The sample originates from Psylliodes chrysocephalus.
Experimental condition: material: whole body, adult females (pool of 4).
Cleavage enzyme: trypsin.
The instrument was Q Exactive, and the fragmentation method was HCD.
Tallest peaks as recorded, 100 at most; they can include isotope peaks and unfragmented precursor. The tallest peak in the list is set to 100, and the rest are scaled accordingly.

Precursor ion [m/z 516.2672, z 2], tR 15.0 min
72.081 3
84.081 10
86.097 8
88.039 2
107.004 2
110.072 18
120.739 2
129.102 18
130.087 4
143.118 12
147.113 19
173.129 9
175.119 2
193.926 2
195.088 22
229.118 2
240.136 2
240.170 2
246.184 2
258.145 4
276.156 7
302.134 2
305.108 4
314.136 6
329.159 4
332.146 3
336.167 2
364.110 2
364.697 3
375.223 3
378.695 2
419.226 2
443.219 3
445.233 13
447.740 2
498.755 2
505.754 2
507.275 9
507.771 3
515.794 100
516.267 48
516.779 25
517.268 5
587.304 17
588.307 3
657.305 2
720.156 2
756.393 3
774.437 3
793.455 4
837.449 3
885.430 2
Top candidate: HGHIPDVEK (prob. 99%)
Modifications: none | Formula: C45H70N14O14 | Calculated monoisotopic mass: 1030.5196 Da | Intensity explained: 53% | Bonds covered: 7 of 8 | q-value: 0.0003 | Organism: Psylliodes chrysocephalus | Neutral mass: 1030.520 Da | Residues the ladder does not order: P5-D6
Peaks accounted for: V immonium 72.081 | K-NH3 immonium 84.081 | L/I immonium 86.097 | D immonium 88.039 | H immonium 110.072 | y1-H2O 129.102 | y1-NH3 130.087 | y1 147.113 | b2 195.088 | VE internal 229.118 | y2-H2O 258.145 | y2 276.156 | b3-H2O 314.136 | b6++ 329.159 | b3 332.146 | y3 375.223 | b7++ 378.695 | y7++ 419.226 | b8++ 443.219 | b4 445.233 | y8++ 447.740 | precursor++ 516.267 | y5 587.304 | y5 13C 588.307 | b6 657.305 | b7 756.393 | y7 837.449 | b8 885.430